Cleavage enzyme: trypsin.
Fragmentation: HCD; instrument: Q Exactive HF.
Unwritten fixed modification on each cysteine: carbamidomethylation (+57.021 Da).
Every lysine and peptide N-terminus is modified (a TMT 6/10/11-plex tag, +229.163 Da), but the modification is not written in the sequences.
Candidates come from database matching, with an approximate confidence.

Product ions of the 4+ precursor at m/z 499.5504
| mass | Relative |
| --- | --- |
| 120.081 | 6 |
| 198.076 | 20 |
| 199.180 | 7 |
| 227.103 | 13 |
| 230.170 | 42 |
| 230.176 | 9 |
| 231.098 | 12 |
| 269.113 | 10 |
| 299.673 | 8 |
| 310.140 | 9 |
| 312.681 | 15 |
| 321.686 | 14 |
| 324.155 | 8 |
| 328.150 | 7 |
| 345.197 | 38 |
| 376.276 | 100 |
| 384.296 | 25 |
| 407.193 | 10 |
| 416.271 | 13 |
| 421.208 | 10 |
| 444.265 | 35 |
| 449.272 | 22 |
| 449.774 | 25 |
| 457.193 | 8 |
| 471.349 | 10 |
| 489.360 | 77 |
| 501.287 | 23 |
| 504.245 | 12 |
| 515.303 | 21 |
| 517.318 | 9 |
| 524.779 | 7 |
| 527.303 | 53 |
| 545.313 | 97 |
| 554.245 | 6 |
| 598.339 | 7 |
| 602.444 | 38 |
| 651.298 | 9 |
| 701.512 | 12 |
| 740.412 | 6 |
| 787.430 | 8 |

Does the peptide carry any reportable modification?
The answer is no.

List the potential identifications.
DVTPPPETEVVLIK, secure, 99%

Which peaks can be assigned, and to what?
| m/z | ion |
|---|---|
| 376.28 | y1 |
| 545.31 | b3 |
| 489.36 | y2 |
| 527.30 | b3-H2O |
| 230.17 | cleaved tag |
| 602.44 | y3 |
| 345.20 | b1 |
| 444.27 | b2 |
| 227.10 | internal PE |
| 416.27 | a2 |
| 231.10 | internal ET |
| 701.51 | y4 |
| 471.35 | y2-H2O |
| 421.21 | internal PPPE |
| 517.32 | a3 |
| 310.14 | internal PET-H2O |
| 651.30 | internal PPPETE |
| 457.19 | internal PETE |
| 324.16 | internal PPE |
| 328.15 | internal PET |
| 554.25 | internal PPETE |

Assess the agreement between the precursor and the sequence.
Calculation gives m/z 499.5499, hence an error of +1.0 ppm.